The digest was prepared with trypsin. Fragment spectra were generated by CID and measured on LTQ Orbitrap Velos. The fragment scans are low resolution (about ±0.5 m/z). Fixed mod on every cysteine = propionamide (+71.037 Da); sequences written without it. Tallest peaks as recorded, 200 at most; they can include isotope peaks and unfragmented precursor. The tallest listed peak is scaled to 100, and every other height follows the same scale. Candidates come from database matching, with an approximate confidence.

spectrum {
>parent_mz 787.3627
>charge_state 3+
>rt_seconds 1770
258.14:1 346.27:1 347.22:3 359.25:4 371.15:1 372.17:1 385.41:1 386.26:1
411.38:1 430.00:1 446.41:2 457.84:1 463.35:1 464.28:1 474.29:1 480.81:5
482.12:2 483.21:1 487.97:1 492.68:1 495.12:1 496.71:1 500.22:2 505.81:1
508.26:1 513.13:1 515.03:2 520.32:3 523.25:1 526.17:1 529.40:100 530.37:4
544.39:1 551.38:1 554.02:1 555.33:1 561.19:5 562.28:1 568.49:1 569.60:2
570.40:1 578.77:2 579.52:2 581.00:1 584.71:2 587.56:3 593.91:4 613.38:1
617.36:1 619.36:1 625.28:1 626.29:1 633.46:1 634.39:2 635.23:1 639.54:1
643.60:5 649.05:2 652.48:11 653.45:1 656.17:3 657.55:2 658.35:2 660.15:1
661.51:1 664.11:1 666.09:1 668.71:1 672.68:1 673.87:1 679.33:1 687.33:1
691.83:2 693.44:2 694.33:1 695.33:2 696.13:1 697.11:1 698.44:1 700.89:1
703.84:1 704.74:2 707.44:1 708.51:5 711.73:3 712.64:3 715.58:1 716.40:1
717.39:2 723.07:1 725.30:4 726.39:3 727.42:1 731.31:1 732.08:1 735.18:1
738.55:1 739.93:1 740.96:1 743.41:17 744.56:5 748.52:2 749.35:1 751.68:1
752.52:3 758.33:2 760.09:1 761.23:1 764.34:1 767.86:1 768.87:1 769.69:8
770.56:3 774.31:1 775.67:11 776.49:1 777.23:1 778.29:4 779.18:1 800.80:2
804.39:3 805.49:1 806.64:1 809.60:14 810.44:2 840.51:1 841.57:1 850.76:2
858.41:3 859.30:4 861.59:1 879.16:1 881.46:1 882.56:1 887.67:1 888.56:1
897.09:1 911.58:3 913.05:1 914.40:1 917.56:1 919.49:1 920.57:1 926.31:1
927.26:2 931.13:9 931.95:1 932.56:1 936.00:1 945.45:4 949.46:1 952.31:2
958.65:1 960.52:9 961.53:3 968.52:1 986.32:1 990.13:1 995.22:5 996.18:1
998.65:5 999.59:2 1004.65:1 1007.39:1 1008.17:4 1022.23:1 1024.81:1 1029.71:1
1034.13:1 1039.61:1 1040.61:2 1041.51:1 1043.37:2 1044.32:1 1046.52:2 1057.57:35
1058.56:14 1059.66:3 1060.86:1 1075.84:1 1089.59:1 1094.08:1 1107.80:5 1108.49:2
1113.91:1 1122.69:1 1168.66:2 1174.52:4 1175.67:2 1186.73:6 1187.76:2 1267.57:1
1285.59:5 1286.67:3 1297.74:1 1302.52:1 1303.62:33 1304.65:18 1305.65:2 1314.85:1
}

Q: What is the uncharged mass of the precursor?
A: Subtract 1.00728 from the m/z and multiply the result by 3: 2359.066 Da.

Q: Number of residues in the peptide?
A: It contains 22 residues.

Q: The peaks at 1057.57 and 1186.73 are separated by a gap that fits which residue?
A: The residue matching the gap of 129.16 is glutamate (E), residue mass 129.04.

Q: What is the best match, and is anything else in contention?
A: EIEQSGVDSTQEPPDSNTVAEK
Reliability: 0.99
Alternative assignments: none

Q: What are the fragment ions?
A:
- y(10)++, 529.40
- y(10), 1057.57
- b(12), 1303.62
- b(12) M+1, 1304.65
- b(7), 743.41
- y(15)++, 809.60
- y(10) M+1, 1058.56
- b(12)++, 652.48
- y(18)++, 931.13
- y(9), 960.52
- y(11), 1186.73
- b(12)-H2O, 1285.59
- y(13)++, 708.51
- y(19)++, 995.22
- y(9)++, 480.81
- b(7) M+1, 744.56
- b(11), 1174.52
- b(9), 945.45
- y(11)++, 593.91
- b(8), 858.41
- y(9) M+1, 961.53
- y(3), 347.22
- b(12)-H2O M+1, 1286.67
- y(11) M+1, 1187.76
- b(13)-H2O++, 691.83
- y(10)-NH3, 1040.61
- b(11) M+1, 1175.67
- y(10)-NH3 M+1, 1041.51

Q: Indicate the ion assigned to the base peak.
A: The identity of the m/z 529.40 peak is y(10)++: the last 10 residues (PPDSNTVAEK), charge 2+.